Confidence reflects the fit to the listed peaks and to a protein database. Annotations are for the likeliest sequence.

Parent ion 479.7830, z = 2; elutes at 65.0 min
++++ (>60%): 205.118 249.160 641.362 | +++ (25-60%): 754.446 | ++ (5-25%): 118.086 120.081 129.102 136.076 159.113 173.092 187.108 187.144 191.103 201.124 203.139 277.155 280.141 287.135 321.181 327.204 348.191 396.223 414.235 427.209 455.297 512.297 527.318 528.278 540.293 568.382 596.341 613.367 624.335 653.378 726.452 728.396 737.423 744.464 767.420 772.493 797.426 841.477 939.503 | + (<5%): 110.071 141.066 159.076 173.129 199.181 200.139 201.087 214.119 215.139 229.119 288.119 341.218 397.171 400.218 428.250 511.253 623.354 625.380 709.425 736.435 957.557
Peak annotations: 118.086: y1, 205.118: y2, 772.493: y7, 414.235: b4, 528.278: b5, 641.362: b6, 321.181: b6++, 754.446: b7, 841.477: b8, 187.108: y2-H2O, 527.318: y5-H2O, 396.223: b4-H2O, 511.253: b5-NH3, 623.354: b6-H2O, 624.335: b6-NH3, 736.435: b7-H2O, 737.423: b7-NH3, 159.076: a2, 613.367: a6, 726.452: a7, 173.129: internal IS-CO, 201.124: internal IS, 214.119: internal VN, 327.204: internal VNI, 341.218: internal NII, 428.250: internal NIIS, 455.297: internal KVNI
Rank 1: GEKVNIISV
ID confidence: very high
Close rivals: none
Precursor error: +2.0 ppm
Cleavages seen: 6 of 8
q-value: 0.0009
Protein match: Eukaryotic translation initiation factor 2A (EIF2A, Q9BY44)
Location: 56-64
Organism: Homo sapiens
Observed mass: 957.551 Da

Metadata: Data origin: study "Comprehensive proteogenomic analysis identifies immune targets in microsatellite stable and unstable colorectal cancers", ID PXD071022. Organism(s): Homo sapiens. Digestion protocol: none (no protease). Acquired on Orbitrap Ascend.